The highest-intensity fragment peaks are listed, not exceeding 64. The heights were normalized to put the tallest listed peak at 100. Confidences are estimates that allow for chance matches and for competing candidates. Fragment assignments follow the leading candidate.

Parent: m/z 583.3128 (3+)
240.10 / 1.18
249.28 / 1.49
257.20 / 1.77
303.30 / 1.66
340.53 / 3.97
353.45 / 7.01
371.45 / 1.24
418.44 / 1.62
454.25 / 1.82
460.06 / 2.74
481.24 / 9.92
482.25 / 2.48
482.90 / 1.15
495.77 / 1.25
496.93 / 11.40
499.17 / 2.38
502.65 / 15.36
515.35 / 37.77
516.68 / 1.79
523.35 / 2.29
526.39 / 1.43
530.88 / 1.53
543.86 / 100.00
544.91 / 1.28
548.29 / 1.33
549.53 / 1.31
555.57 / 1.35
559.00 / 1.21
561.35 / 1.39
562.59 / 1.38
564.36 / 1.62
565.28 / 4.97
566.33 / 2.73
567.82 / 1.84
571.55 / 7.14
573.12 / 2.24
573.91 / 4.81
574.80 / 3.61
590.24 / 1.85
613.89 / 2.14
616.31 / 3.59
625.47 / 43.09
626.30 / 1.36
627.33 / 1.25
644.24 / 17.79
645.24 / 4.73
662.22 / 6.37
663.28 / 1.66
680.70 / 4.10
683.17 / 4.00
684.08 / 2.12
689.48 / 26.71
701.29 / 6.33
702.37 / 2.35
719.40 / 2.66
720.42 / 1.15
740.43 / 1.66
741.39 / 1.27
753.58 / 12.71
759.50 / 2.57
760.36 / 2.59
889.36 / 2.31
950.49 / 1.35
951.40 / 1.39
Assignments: 481.24 (b4-H2O), 499.17 (b4), 502.65 (y14^3), 515.35 (y10^2), 523.35 (y5), 543.86 (y11^2), 625.47 (y12^2), 644.24 (b5-H2O), 689.48 (y13^2), 701.29 (b6-H2O), 719.40 (b6), 720.42 (b6 M+1), 753.58 (y14^2), 760.36 (y7-H2O)
Interpretation: EIQQYGPPGVRPGPPR
Posterior probability: 99%
Competing matches: none
Mods: none; Theoretical neutral mass: 1746.9166 Da; Matched intensity: 68%; Bond coverage: 6 of 15; Protein: K Homology domain-containing protein (BEMITA_LOCUS4424, A0A9P0CEC2); Protein positions: 192-207; Neutral mass: 1746.917 Da

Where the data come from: The biological material was derived from Bemisia tabaci. Experimental condition: material: whole adult insects; medium: cotton seedlings. The proteins were cleaved with trypsin. The instrument was LTQ Orbitrap Velos. The fragment scans are low resolution (about ±0.5 m/z).